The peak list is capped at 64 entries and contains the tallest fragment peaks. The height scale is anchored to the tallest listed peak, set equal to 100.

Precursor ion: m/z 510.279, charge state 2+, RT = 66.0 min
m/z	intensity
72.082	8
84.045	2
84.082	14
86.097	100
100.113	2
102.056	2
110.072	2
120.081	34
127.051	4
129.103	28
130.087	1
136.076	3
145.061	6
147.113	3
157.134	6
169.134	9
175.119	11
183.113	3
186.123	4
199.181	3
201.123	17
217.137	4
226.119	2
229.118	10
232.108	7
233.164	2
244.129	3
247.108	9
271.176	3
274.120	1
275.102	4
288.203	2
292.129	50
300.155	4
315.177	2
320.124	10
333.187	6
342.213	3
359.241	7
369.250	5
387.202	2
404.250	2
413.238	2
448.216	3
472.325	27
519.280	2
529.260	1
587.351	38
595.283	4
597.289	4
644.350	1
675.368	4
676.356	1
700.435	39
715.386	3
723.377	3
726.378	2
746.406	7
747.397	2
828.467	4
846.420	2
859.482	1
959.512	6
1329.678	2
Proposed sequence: [+57.0215]-DFIDIAIR (low, 40%) or D[+57.0215]FIDIAIR (very low, 35%) or anything else (very low, 25%)
Positional isomers that this scan does not fully resolve.
Fragment annotation, assuming the first: immonium L/I (86.097) | immonium F (120.081) | a1 (145.061) | y1 (175.119) | internal ID-28 (201.123) | internal ID (229.118) | y2-17 (271.176) | y2 (288.203) | a2 (292.129) | internal DIA (300.155) | b2 (320.124) | y3-17 (342.213) | y3 (359.241) | internal IDIA (413.238) | y4 (472.325) | y5 (587.351) | y6 (700.435)

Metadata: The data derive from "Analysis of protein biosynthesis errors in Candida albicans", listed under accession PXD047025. Taxon: Candida albicans. The sample: strain: T0; genotype: wild type; material: cells; medium: YPD; time: exponential phase (OD 1.0-1.5). The digesting enzyme was trypsin. Run on Q Exactive.